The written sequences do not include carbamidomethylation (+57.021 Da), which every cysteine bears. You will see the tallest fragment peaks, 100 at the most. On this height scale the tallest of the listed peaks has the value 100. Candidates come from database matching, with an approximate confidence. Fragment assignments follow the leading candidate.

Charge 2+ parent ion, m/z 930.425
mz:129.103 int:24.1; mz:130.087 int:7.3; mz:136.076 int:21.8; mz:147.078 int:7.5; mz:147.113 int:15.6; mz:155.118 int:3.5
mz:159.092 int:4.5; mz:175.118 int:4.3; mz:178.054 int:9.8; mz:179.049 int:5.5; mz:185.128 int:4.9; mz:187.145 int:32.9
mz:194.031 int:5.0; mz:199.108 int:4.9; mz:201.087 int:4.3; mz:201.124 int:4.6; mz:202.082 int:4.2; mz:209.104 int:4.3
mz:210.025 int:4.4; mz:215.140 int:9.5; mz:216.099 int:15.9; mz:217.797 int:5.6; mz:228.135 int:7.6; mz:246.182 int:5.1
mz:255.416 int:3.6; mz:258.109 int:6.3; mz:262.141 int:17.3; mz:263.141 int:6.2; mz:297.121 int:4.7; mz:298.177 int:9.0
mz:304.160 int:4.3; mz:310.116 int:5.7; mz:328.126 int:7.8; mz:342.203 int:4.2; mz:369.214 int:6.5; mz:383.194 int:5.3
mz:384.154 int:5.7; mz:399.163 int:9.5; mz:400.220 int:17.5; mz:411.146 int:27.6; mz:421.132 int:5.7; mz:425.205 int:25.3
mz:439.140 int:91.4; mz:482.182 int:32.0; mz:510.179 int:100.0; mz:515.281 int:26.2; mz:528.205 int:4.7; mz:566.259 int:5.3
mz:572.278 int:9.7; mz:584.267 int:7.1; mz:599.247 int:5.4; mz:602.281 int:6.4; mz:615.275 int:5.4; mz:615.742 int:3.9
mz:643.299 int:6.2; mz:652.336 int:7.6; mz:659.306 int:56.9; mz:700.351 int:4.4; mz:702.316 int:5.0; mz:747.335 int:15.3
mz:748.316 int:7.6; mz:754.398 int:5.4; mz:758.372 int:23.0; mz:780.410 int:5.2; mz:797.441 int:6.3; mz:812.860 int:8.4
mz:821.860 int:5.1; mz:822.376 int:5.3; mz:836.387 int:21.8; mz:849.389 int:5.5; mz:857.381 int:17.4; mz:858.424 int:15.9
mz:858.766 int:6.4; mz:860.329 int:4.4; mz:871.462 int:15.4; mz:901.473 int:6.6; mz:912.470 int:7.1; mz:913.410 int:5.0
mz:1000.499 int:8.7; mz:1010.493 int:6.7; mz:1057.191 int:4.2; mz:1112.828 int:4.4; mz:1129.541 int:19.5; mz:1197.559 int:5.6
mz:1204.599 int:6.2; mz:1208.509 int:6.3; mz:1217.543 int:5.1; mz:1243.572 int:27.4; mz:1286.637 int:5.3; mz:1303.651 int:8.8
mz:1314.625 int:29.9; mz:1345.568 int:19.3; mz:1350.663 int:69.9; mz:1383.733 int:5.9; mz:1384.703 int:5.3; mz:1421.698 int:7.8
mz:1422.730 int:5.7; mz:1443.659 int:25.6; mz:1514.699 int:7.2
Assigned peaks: 659.31 y5; 1314.63 y11; 1243.57 y10; 1443.66 y12; 425.21 y3; 129.10 y1-H2O; 758.37 y6; 136.08 Imm-Y; 1129.54 y9; 262.14 y2; 216.10 internal GGT; 147.11 y1; 871.46 y7; 572.28 y4; 399.16 b6-H2O; 1000.50 y8; 130.09 y1-NH3; 599.25 b8-H2O; 528.21 b7-H2O; 860.33 b10; 202.08 b3; 342.20 internal EIV
Candidate peptides:
1. GGSGGTEANEEIVSFYDK	99%
Chemical formula: C79H118N20O32 | Calculated mass: 1858.8221 Da | Bond coverage: 13 of 17 | From protein: Adenylyl cyclase-associated protein (NEMVEDRAFT_v1g161560, A7RQH5) | Residues: 29-46 | Specificity: one end was not made by the enzyme | Order not shown by the fragments: G1-S3, G4-T6

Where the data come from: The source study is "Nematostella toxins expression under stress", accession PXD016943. Taxon: Nematostella vectensis. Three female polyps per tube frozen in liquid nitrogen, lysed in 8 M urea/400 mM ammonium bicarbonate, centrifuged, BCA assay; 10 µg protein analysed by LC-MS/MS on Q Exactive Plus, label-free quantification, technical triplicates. Recorded for this sample: material: whole polyps (3 females pooled); strain: North Carolina population; treatment: control (20 °C, normal conditions). Cleavage enzyme: trypsin. The fragmentation method was HCD.